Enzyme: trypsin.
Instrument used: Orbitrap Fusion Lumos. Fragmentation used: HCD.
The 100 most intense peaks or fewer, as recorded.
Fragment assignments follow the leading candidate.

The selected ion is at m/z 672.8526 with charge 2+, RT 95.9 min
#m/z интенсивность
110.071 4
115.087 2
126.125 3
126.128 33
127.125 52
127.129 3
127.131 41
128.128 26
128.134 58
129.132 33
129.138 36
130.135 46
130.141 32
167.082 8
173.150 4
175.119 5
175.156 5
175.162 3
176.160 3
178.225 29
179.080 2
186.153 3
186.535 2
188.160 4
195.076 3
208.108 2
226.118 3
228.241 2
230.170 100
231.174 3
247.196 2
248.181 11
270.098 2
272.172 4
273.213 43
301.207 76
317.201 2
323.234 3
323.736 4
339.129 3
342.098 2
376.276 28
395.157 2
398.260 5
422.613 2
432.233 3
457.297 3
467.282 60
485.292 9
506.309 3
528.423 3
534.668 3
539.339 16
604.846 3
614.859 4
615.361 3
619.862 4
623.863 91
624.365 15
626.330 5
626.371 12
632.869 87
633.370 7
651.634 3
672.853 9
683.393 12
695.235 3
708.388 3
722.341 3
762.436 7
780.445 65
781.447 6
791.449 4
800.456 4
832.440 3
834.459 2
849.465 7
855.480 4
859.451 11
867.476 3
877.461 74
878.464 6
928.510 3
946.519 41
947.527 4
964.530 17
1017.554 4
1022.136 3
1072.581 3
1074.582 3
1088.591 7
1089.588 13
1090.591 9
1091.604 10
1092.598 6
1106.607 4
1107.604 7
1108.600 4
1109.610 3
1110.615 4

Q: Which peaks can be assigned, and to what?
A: y1 = 376.276; y2 = 539.339; y3 = 626.371; y4 = 683.393; y5 = 780.445; b1 = 301.207; b2 = 398.260; y5-H2O = 762.436; y6-H3PO4 = 849.465; y7-H3PO4 = 946.519; b3-H3PO4 = 467.282; b6-H3PO4 = 708.388; a1 = 273.213; precursor-H3PO4++ = 623.863; precursor++ = 672.853; intact tag = 230.170; tag reporter = 126.125; tag reporter = 126.128; tag reporter = 127.125; tag reporter = 127.129; tag reporter = 127.131; tag reporter = 128.128; tag reporter = 128.134; tag reporter = 129.132; tag reporter = 129.138; tag reporter = 130.135; tag reporter = 130.141; intact tag M+1 = 231.174; precursor-H3PO4++ M+1 = 624.365; y5 M+1 = 781.447; y7-H3PO4 M+1 = 947.527

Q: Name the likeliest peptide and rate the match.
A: {"[+229.1629]-APS[+79.9663]PGSYK[+229.1629]": "99%"}

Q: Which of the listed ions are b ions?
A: b1 and b2.

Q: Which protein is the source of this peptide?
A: Atrophin-1 (Atn1, O35126), residues 628 to 635.

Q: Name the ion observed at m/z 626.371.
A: Identity of m/z 626.371: y3 - the last 3 residues (SYK), charge 1+.

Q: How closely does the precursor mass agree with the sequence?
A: Theoretical m/z = 672.8519, thus error = +1.1 ppm.